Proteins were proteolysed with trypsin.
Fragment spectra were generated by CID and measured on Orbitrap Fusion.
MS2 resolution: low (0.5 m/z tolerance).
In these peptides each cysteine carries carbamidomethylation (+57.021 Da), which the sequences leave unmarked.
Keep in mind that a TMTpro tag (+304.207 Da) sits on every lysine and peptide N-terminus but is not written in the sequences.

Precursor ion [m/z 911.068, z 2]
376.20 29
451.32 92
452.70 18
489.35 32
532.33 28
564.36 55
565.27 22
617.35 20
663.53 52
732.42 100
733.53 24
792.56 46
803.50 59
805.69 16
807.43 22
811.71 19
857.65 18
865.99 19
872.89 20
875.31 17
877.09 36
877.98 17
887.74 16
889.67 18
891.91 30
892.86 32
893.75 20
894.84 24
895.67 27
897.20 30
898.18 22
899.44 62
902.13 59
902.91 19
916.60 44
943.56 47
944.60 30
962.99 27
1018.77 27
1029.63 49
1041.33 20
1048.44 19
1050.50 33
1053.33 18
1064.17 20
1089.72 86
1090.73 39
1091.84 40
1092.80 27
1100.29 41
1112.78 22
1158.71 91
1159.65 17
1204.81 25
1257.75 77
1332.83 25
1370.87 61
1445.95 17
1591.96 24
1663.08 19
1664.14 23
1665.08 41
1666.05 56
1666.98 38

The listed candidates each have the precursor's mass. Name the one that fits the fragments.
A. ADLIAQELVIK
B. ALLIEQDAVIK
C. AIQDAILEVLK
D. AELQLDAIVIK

Choice C (AIQDAILEVLK). Looking at matched b and y ions, we get 9 for A, 10 for B, 19 for C and 9 for D.

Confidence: firm
Peak identities:
451.32 y(1)
564.36 y(2)
663.53 y(3)
792.56 y(4)
1018.77 y(6)
1089.72 y(7)
1204.81 y(8)
1332.83 y(9)
1445.95 y(10)
376.20 b(1)
489.35 b(2)
617.35 b(3)
732.42 b(4)
803.50 b(5)
916.60 b(6)
1029.63 b(7)
1158.71 b(8)
1257.75 b(9)
1370.87 b(10)
902.13 precursor-H2O++
565.27 y(2) M+1
733.53 b(4) M+1
1090.73 y(7) M+1
1159.65 b(8) M+1